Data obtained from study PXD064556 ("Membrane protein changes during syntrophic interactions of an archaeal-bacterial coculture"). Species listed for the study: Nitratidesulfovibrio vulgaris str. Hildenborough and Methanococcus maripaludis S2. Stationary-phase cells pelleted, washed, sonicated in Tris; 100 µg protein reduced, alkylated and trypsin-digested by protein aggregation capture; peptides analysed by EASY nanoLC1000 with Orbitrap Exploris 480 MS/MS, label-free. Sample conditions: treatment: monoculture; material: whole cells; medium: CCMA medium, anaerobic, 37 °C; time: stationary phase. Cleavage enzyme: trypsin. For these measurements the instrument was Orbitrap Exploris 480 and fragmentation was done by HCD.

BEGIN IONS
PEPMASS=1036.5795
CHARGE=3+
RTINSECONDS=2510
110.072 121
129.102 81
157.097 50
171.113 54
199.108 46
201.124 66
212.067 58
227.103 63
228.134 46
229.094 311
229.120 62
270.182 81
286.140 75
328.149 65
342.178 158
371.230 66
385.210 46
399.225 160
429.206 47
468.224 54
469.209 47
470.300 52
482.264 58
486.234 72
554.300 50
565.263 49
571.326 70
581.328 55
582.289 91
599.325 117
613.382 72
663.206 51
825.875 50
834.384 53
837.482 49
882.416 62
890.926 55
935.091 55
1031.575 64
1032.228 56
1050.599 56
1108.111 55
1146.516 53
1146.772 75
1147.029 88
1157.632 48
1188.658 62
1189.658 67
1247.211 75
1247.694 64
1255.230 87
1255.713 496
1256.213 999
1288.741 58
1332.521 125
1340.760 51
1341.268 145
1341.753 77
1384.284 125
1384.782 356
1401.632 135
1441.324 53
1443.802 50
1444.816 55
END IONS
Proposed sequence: NNISGLPVVDSNNKVLGVVSAEDISKLIGR
Assignment confidence: 60%
Other possibilities: none
Neutral mass: 3106.717 Da
Fragment annotation: y11 1188.658 | y14 1443.802 | b2 229.094 | b3 342.178 | b4 429.206 | b5 486.234 | b6 599.325 | b2-NH3 212.067 | b5-H2O 468.224 | b5-NH3 469.209 | b6-NH3 582.289 | y11 13C 1189.658 | y14 13C 1444.816